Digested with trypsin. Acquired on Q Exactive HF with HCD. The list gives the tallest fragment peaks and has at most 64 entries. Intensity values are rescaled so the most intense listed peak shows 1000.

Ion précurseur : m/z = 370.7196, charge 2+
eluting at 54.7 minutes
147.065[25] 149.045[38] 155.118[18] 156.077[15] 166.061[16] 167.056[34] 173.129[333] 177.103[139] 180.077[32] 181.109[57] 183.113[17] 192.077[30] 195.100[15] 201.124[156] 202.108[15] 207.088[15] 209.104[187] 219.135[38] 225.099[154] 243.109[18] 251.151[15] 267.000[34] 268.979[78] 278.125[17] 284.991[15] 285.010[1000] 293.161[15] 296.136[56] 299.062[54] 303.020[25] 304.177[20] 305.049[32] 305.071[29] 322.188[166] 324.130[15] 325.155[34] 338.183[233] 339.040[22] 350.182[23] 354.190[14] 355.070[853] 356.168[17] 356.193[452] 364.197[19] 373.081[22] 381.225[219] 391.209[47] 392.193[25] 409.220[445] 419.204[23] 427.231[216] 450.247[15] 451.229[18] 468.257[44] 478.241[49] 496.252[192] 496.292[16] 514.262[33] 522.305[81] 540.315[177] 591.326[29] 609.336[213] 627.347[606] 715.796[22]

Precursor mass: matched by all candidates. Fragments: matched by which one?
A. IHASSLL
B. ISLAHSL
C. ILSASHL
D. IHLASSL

B, namely ISLAHSL. Match counts for b and y ions: 6 for A, 8 for B, 5 for C and 5 for D.

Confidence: secure, 99%
Marked peaks: {"173.129": "a2+", "181.109": "int AH-CO", "183.113": "b2-H2O+", "201.124": "b2+", "207.088": "int HS-H2O", "209.104": "int AH", "219.135": "y2+", "225.099": "int HS", "278.125": "int AHS-H2O", "296.136": "int AHS", "322.188": "int LAH", "338.183": "y3-H2O+", "356.193": "y3+", "409.220": "y4-H2O+", "427.231": "y4+", "522.305": "b5+", "540.315": "y5+", "591.326": "b6-H2O+", "609.336": "b6+", "627.347": "y6+"}